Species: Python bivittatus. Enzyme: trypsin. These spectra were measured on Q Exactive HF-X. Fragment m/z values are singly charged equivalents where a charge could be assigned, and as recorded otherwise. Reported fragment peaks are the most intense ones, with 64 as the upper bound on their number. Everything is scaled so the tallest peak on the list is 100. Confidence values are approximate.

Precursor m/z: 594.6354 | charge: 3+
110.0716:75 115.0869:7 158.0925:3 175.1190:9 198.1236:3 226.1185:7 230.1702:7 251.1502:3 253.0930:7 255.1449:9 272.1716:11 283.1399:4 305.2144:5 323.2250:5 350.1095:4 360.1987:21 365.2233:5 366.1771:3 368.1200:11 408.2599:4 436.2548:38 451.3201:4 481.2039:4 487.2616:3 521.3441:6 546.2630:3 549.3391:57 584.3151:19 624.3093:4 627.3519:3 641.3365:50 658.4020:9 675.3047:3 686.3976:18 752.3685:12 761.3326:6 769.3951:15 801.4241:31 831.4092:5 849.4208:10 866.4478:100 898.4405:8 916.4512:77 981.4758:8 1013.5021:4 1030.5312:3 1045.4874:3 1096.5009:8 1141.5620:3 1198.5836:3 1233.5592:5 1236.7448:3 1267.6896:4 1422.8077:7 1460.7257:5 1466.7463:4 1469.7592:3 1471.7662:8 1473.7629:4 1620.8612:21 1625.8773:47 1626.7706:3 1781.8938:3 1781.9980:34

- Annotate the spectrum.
  175.12 [y1 +R], 272.17 [y2 +P], 487.26 [y4 +SQ], 584.32 [y5 +P], 641.34 [y6 +G], 769.40 [y7 +Q], 866.45 [y8 +P], 981.48 [y9 +D], 1096.50 [y10 +D], 1233.56 [y11 +H], 436.25 [b1 +(tmtpro)-M], 549.34 [b2 +L], 686.40 [b3 +H], 801.42 [b4 +D], 916.45 [b5 +D], 1013.50 [b6 +P], 1141.56 [b7 +Q], 1198.58 [b8 +G], 158.09 [y1-NH3], 255.14 [y2-NH3], 624.31 [y6-NH3], 752.37 [y7-NH3], 849.42 [y8-NH3], 898.44 [b5-H2O], 408.26 [a1], 521.34 [a2], 658.40 [a3], 1781.89 [prec], 198.12 [int. PQ-CO], 226.12 [int. PQ], 251.15 [int. LH], 253.09 [int. HD], 283.14 [int. PQG], 366.18 [int. LHD], 368.12 [int. HDD], 481.20 [int. LHDD], 110.07 [immonium H], 305.21 [intact tag]

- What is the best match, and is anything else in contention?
  (tmtpro)-MLHDDPQGPSQPR
Assignment confidence: very strong

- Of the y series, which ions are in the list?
  y1, y2, y4, y5, y6, y7, y8, y9, y10 and y11.

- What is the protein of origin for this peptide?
  PDZ and LIM domain protein 3 (PDLIM3, A0A9F5MWL2), residues 236 to 248.

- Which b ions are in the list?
  b1, b2, b3, b4, b5, b6, b7 and b8.